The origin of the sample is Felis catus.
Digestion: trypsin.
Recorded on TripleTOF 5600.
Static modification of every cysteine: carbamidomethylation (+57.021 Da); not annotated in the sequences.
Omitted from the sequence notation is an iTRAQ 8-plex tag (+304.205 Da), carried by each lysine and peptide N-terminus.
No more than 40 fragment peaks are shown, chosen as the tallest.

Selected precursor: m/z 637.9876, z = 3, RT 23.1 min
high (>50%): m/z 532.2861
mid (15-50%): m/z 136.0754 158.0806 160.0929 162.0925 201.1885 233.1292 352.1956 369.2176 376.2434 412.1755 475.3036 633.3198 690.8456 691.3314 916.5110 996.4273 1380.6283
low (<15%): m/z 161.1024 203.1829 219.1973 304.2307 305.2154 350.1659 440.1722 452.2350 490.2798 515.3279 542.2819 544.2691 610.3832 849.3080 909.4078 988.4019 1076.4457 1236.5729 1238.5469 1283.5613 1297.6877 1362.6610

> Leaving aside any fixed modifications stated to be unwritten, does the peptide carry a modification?
Negative.

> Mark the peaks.
369.2176: y3
532.2861: y4
909.4078: y7
996.4273: y8
1283.5613: y11
1380.6283: y12
376.2434: b1
916.5110: b6
633.3198: b9 2+
690.8456: b10 2+
352.1956: y3-NH3
515.3279: b2-NH3
1362.6610: b10-H2O
136.0754: immonium Y

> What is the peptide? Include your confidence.
1) ARPATDSFDDYPPR - firm, 99%

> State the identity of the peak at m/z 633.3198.
m/z 633.3198 is labelled b9 2+, which refers to the first 9 residues (ARPATDSFD), charge 2+.

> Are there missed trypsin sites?
No.

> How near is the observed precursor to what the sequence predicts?
The m/z calculates to 637.9883, so the error is -1.0 ppm.